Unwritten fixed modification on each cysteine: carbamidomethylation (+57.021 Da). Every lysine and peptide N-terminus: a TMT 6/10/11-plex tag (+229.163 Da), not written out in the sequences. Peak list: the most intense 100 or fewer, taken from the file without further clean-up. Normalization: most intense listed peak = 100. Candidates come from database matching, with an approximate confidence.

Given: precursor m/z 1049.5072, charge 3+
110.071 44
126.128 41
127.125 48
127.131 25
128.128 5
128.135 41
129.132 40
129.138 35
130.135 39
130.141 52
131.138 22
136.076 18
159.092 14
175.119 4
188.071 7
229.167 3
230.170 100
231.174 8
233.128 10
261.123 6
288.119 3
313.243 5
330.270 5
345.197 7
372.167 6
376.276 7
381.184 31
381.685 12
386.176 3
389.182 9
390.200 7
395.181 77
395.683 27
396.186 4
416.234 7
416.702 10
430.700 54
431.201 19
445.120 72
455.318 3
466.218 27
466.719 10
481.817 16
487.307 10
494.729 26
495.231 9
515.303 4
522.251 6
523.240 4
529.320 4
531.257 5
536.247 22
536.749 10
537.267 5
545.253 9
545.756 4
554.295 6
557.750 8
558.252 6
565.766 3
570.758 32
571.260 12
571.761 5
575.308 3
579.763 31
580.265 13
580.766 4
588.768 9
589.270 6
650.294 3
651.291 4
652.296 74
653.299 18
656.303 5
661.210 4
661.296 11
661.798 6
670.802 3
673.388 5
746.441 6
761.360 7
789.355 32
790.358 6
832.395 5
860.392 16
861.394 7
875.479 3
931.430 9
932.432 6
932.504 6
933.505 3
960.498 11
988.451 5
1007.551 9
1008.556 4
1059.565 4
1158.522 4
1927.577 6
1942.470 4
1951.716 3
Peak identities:
  650.294 y5
  1007.551 y6
  390.200 b1
  537.267 b2
  652.296 b3
  789.355 b4
  395.181 b4++
  860.392 b5
  430.700 b5++
  931.430 b6
  466.218 b6++
  988.451 b7
  494.729 b7++
  545.253 b8++
  588.768 b9++
  372.167 y3-H2O
  386.176 b4-H2O++
  536.247 b8-H2O++
  1158.522 b9-H2O
  579.763 b9-H2O++
  661.296 b10-H2O++
  761.360 a4
  832.395 a5
  233.128 internal PY-CO
  261.123 internal PY
  288.119 internal GET
  389.182 internal PYQ
  455.318 internal KP
  487.307 internal EK
  673.388 internal WEK
  746.441 internal KPYQ
  110.071 immonium H
  136.076 immonium Y
  159.092 immonium W
  230.170 whole tag
  126.128 tag reporter
  127.125 tag reporter
  127.131 tag reporter
  128.128 tag reporter
  128.135 tag reporter
  129.132 tag reporter
  129.138 tag reporter
  130.135 tag reporter
  130.141 tag reporter
  131.138 tag reporter
  231.174 whole tag isotope
  395.683 b4++ isotope
  396.186 b4++ 2nd isotope
  431.201 b5++ isotope
  466.719 b6++ isotope
  495.231 b7++ isotope
  536.749 b8-H2O++ isotope
  545.756 b8++ isotope
  580.265 b9-H2O++ isotope
  580.766 b9-H2O++ 2nd isotope
  589.270 b9++ isotope
  653.299 b3 isotope
  661.798 b10-H2O++ isotope
  790.358 b4 isotope
  861.394 b5 isotope
  932.432 b6 isotope
  1008.556 y6 isotope
Best candidate: CFDHAAGTSYVVGETWEKPYQGW
Match probability: 99%
Modified residues: only the fixed ones
Protein's organism: Homo sapiens
Observed mass: 3145.500 Da
Residues whose order the peaks leave open: Y10-E17, P19-W23

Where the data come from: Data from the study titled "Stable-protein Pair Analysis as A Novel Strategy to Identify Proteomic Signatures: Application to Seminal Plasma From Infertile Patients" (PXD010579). This one is from Homo sapiens. Experimental condition: material: seminal plasma. The protease here was trypsin. Note that the data were acquired on LTQ Orbitrap Velos with HCD fragmentation.